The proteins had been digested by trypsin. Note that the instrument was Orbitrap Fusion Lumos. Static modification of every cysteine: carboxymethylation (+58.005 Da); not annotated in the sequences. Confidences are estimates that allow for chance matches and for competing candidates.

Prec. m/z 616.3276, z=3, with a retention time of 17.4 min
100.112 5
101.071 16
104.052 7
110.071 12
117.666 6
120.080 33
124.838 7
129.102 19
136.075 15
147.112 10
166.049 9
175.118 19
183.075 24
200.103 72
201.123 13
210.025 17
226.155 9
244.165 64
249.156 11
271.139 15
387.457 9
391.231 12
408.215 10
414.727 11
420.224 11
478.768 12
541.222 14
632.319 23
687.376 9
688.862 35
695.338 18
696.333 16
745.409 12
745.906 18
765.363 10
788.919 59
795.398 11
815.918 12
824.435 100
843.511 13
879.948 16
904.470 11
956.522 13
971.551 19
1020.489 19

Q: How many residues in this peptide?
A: 17 residues long.

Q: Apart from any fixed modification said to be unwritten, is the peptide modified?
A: Nope.

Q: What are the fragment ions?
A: 147.112 (y1 +K), 244.165 (y2 +P), 391.231 (y3 +F), 1020.489 (y9), 632.319 (y11++ +SR), 688.862 (y12++ +L), 745.409 (y13++ +L), 788.919 (y14++ +S), 824.435 (y15++ +A), 200.103 (b2 +AQ), 271.139 (b3 +A), 129.102 (y1-H2O), 226.155 (y2-H2O), 815.918 (y15-NH3++), 879.948 (y16-NH3++), 183.075 (b2-NH3), 201.123 (int. SL), 101.071 (imm. Q), 120.080 (imm. F), 745.906 (y13++ isotope)

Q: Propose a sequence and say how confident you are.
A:
1. AQASLLSRPETSSQFPK	high